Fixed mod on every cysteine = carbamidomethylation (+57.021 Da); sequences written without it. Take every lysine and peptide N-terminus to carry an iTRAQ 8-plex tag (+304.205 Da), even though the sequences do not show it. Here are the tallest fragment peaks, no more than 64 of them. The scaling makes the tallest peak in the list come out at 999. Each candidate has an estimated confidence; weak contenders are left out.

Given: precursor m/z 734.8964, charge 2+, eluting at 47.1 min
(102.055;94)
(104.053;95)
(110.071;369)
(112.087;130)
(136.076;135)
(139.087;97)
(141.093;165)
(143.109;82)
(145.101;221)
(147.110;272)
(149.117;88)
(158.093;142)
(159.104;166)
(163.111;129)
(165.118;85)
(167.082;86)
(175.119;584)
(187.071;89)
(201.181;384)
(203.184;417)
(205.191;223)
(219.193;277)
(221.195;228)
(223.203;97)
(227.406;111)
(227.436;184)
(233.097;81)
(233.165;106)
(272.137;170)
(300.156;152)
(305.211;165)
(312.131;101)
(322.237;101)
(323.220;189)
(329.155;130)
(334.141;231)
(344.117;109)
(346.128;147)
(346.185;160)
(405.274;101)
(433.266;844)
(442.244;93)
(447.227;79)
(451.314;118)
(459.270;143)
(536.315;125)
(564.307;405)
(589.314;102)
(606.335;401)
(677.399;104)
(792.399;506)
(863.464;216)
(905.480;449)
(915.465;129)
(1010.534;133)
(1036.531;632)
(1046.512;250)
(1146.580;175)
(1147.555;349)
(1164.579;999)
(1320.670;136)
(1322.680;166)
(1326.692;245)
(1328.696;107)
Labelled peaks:
* 175.12 = y1 +R
* 346.19 = y3 +GN
* 459.27 = y4 +L
* 606.34 = y5 +F
* 792.40 = y7 +GE
* 905.48 = y8 +I
* 1036.53 = y9 +M
* 433.27 = b1 +Q
* 564.31 = b2 +M
* 677.40 = b3 +I
* 863.46 = b5 +GE
* 1010.53 = b6 +F
* 158.09 = y1-NH3
* 272.14 = y2-NH3
* 329.16 = y3-NH3
* 442.24 = y4-NH3
* 589.31 = y5-NH3
* 405.27 = a1
* 536.32 = a2
* 187.07 = int GE
* 300.16 = int IGE
* 334.14 = int GEF
* 447.23 = int IGEF
* 102.06 = imm(E)
* 104.05 = imm(M)
* 112.09 = imm(R-NH3)
Hits:
1. QMIGEFLGNR - 0.99
Modifications: only the fixed ones
Molecular formula: C57[13C]7H105N18[15N]O18S
Error: -1.9 ppm
Intensity explained: 46%
Backbone bonds with an ion: 7 of 9
Neutral mass: 1467.778 Da

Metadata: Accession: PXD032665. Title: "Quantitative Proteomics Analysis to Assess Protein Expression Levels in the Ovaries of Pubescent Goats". In terms of species, the sample is from Capra hircus. Proteolysis: trypsin. Data acquired on Q Exactive HF.